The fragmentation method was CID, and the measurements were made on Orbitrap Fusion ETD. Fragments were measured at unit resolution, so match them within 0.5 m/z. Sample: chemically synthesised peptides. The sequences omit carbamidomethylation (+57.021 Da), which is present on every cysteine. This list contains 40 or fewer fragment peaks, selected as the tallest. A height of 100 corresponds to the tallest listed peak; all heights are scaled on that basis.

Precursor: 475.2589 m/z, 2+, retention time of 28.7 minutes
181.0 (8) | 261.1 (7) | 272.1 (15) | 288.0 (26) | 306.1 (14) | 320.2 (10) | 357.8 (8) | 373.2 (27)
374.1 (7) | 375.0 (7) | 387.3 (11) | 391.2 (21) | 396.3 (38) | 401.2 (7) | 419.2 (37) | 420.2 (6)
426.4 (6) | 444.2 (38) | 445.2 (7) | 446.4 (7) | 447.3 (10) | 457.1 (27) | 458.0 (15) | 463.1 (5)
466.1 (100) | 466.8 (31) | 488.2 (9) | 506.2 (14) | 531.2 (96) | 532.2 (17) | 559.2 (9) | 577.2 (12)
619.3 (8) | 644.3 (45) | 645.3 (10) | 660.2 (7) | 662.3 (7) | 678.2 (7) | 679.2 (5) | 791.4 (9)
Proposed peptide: ASFLSATPR
Reliability: almost certain, 99%
Mods: none
Molecular formula: C42H68N12O13
Monoisotopic mass: 948.5029 Da
Backbone bonds with an ion: 6 of 8
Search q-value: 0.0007
Neutral mass: 948.503 Da
Order not fixed by the main ion series: A1-S2, P8-R9
Annotated peaks:
272.1  y2
373.2  y3
444.2  y4
531.2  y5
644.3  y6
791.4  y7
396.3  y7^2
306.1  b3
419.2  b4
506.2  b5
577.2  b6
678.2  b7
387.3  y7-18^2
288.0  b3-18
401.2  b4-18
488.2  b5-18
559.2  b6-18
660.2  b7-18
391.2  a4
466.1  prec-18^2
374.1  y3 13C
420.2  b4 13C
445.2  y4 13C
532.2  y5 13C
645.3  y6 13C